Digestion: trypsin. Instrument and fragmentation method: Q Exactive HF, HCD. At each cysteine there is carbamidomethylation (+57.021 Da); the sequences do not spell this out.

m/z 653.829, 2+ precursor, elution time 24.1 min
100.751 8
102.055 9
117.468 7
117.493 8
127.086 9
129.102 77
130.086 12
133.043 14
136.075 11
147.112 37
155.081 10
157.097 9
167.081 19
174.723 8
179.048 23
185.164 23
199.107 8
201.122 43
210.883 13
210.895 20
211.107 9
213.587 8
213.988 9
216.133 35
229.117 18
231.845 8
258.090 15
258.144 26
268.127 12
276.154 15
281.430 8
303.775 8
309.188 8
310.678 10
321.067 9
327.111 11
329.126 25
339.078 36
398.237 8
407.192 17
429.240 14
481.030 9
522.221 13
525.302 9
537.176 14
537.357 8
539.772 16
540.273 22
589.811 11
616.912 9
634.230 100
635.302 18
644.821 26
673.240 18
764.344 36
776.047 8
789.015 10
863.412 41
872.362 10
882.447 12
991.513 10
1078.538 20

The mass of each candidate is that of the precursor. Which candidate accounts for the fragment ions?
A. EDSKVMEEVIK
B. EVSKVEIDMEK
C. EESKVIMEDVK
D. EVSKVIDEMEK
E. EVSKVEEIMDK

B

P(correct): 99%
Interpreted peaks:
- 102.055: a1
- 129.102: y1-H2O
- 130.086: y1-NH3
- 147.112: y1
- 201.122: a2
- 211.107: b2-H2O
- 229.117: b2
- 258.144: y2-H2O
- 276.154: y2
- 407.192: y3
- 522.221: y4
- 525.302: b5-H2O
- 539.772: y9²⁺
- 635.302: y5
- 644.821: precursor-H2O²⁺
- 764.344: y6
- 863.412: y7
- 882.447: b8-H2O
- 991.513: y8
- 1078.538: y9